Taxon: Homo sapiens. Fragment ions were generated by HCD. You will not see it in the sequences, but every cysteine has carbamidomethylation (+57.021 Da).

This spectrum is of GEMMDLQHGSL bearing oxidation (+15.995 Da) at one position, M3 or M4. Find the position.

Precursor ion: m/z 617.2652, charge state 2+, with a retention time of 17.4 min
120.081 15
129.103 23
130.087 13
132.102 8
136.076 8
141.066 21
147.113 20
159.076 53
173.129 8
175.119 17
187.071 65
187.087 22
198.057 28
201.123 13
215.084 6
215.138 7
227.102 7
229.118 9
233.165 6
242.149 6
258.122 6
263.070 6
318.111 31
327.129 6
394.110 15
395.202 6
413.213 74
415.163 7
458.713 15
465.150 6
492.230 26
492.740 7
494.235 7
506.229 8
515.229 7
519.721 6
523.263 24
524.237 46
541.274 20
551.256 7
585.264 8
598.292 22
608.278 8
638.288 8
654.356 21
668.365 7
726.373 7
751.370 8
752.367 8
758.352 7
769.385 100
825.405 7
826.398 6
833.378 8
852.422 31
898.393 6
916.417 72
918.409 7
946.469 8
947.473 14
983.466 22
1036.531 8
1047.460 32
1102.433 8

With the modification at M4, the peptide reads GEMM[Oxidation]DLQHGSL. Judged by b3+ at 318.111, y8++ at 458.713 and y8+ at 916.417, the fit is to M4 and not to M3.

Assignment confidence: 99%
Peak labels:
y1+	132.102
y4+	413.213
y5+	541.274
y6+	654.356
y7+	769.385
y8+	916.417
y8++	458.713
y9+	1047.460
y9++	524.237
b2+	187.071
b3+	318.111
b4+	465.150
b10+	1102.433
y2-H2O+	201.123
y4-H2O+	395.202
y5-H2O+	523.263
y7-H2O+	751.370
y8-CH4SO+	852.422
y9-CH4SO+	983.466
y9-H2O++	515.229
a2+	159.076
precursor-CH4SO++	585.264
int(DL)	229.118
int(LQ)	242.149
int(M[Oxidation]D)	263.070
int(MM[Oxidation]D)	394.110
int(DLQH)	494.235